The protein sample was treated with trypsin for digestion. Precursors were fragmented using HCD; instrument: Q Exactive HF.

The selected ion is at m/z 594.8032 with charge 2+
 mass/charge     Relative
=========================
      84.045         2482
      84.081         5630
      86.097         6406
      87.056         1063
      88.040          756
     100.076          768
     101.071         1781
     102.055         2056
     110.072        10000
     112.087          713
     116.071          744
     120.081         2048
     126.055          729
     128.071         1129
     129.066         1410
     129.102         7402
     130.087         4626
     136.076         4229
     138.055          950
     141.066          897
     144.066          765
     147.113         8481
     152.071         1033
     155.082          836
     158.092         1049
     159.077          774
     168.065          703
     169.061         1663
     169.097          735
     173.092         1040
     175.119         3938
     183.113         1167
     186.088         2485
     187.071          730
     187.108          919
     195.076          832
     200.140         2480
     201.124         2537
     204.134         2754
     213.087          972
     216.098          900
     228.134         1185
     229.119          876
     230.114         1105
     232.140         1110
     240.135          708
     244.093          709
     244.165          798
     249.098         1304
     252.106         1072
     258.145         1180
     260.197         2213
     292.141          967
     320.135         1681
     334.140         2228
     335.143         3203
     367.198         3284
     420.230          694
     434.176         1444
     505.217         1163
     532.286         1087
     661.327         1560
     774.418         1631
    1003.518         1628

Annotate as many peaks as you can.
175.119  y1 +R
232.140  y2 +G
532.286  y5 +QAT
661.327  y6 +E
774.418  y7 +L
1003.518  y9 +TQ
186.088  b2 +GQ
169.061  b2-NH3
158.092  a2
84.045  E-H2O immonium
86.097  L/I immonium
101.071  Q immonium
102.055  E immonium
112.087  R-NH3 immonium

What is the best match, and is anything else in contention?
GQTQLEQATGR
How sure: high

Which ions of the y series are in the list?
y1, y2, y5, y6, y7 and y9.

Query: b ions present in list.
b2.